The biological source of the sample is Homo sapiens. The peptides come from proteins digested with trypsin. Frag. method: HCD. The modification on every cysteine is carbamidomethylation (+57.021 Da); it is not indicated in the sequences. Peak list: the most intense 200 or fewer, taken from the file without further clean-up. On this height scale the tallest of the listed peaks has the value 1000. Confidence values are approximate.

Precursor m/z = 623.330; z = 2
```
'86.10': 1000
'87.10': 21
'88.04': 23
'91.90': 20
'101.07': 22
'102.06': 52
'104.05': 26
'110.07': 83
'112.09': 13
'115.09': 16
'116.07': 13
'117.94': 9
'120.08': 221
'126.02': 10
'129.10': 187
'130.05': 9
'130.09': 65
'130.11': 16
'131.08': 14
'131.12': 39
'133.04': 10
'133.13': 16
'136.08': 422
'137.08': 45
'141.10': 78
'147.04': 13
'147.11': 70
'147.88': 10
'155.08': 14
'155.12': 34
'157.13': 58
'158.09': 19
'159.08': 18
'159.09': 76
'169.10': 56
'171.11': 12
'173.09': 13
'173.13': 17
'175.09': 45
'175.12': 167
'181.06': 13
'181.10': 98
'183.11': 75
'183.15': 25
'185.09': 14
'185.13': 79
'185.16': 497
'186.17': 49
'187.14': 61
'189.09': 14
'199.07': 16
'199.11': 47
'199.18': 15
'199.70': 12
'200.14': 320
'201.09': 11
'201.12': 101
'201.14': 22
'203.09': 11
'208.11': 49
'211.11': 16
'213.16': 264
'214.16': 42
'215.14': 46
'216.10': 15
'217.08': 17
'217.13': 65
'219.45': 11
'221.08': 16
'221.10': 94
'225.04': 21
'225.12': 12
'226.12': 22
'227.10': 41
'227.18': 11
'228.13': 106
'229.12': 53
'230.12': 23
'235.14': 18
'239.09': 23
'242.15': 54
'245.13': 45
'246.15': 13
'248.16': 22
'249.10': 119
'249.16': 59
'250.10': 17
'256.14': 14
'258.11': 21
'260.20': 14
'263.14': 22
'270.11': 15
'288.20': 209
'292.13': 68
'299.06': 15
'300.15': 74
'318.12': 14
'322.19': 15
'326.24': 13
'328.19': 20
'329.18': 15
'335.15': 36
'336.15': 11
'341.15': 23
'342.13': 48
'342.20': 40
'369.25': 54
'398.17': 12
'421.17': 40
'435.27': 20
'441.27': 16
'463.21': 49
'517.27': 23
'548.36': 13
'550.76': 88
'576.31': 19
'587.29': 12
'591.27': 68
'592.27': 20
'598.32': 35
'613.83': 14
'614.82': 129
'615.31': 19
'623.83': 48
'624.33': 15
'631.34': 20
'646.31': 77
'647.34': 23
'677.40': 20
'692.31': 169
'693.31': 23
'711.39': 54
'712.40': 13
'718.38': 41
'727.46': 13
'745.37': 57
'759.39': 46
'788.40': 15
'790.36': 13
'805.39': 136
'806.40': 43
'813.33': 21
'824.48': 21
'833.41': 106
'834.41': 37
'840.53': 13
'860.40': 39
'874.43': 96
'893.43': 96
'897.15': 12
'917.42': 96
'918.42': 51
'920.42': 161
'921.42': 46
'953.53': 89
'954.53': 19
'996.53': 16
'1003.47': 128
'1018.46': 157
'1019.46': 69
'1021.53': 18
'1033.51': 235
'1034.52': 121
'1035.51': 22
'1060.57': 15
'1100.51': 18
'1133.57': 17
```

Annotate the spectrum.
y1 at 175.12; y2 at 335.15; y3 at 463.21; y4 at 591.27; y5 at 692.31; y6 at 805.39; y7 at 920.42; y8 at 1033.51; b2 at 213.16; b3 at 326.24; b4 at 441.27; y1-NH3 at 158.09; y2-NH3 at 318.12; a2 at 185.16; precursor-NH3²⁺ at 614.82; internal VLD at 328.19; internal LDL at 342.20; immonium L/I at 86.10; immonium D at 88.04; immonium Q at 101.07; immonium R-NH3 at 112.09; immonium C(cam) at 133.04; immonium L/I isotope at 87.10; a2 isotope at 186.17; b2 isotope at 214.16; y2 isotope at 336.15; y4 isotope at 592.27; y5 isotope at 693.31; y6 isotope at 806.40; y7 isotope at 921.42; y8 isotope at 1034.52; y8 2nd isotope at 1035.51

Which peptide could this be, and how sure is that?
LVLDLTQQCR, 90%